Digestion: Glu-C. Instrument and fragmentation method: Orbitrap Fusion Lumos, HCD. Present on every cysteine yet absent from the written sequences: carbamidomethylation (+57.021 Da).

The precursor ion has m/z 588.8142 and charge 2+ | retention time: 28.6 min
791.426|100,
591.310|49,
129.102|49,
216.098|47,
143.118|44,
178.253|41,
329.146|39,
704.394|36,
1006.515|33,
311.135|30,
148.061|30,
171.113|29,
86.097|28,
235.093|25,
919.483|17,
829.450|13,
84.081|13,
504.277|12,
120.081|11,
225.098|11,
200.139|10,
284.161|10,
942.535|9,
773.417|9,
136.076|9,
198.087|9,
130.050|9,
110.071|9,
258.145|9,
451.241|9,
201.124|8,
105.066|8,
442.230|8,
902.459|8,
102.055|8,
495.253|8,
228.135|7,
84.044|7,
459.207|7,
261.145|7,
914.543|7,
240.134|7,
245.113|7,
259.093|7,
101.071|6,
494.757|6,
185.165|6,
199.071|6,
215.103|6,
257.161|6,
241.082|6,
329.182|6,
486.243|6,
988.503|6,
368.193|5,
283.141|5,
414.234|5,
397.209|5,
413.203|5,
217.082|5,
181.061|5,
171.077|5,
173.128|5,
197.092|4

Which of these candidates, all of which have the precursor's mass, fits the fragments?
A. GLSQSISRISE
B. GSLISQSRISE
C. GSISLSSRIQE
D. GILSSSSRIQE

A, namely GLSQSISRISE. b and y ions matched to peaks: 12 for A, 8 for B, 3 for C and 3 for D.

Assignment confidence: 0.99
Ions assigned: 84.044 [imm. E-H2O]; 86.097 [imm. L/I]; 101.071 [imm. Q]; 102.055 [imm. E]; 130.050 [y1-H2O]; 143.118 [a2]; 148.061 [y1]; 171.113 [b2]; 173.128 [LS-CO internal]; 198.087 [SQ-H2O internal]; 201.124 [LS internal]; 216.098 [SQ internal]; 217.082 [y2-H2O]; 235.093 [y2]; 240.134 [b3-H2O]; 258.145 [b3]; 329.182 [LSQ internal]; 368.193 [b4-H2O]; 451.241 [y8-H2O 2+]; 494.757 [y9-H2O 2+]; 495.253 [y9-NH3 2+]; 504.277 [y4]; 591.310 [y5]; 704.394 [y6]; 773.417 [y7-H2O]; 791.426 [y7]; 829.450 [b8]; 902.459 [y8-NH3]; 914.543 [a9]; 919.483 [y8]; 942.535 [b9]; 988.503 [y9-H2O]; 1006.515 [y9]